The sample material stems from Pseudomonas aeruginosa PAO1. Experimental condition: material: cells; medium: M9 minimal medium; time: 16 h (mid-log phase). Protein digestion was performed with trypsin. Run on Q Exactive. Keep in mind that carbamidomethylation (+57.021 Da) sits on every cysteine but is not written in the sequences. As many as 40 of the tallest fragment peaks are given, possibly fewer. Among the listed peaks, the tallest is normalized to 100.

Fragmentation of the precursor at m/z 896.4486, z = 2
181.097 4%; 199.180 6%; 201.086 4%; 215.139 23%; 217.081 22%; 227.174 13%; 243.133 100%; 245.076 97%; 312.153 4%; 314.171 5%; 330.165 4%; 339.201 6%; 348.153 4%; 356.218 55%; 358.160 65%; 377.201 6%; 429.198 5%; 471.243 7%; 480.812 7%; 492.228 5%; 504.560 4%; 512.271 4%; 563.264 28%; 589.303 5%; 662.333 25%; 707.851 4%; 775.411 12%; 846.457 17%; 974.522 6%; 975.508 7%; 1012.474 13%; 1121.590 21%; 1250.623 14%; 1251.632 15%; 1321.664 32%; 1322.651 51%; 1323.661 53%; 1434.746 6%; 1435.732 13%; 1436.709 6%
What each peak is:
- y3, 377.201
- y4, 492.228
- y5, 563.264
- y6, 662.333
- y7, 775.411
- y8, 846.457
- y9, 974.522
- y10, 1121.590
- y11, 1250.623
- y12, 1321.664
- y13, 1434.746
- b2, 245.076
- b3, 358.160
- b4, 471.243
- a2, 217.081
- a3, 330.165
- int(LL-CO), 199.180
- int(AE), 201.086
- int(EL-CO), 215.139
- int(LL), 227.174
- int(EL), 243.133
- int(LAE), 314.171
- int(AEF), 348.153
- int(ELL), 356.218
- y11 13C, 1251.632
First choice: DELLAEFQALVADTEK
Match confidence: 0.90
Calculated monoisotopic mass: 1790.8938 Da
Mass error: -6.2 ppm
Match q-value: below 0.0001
Source protein: DUF883 domain-containing protein (PA3040, Q9HZG8)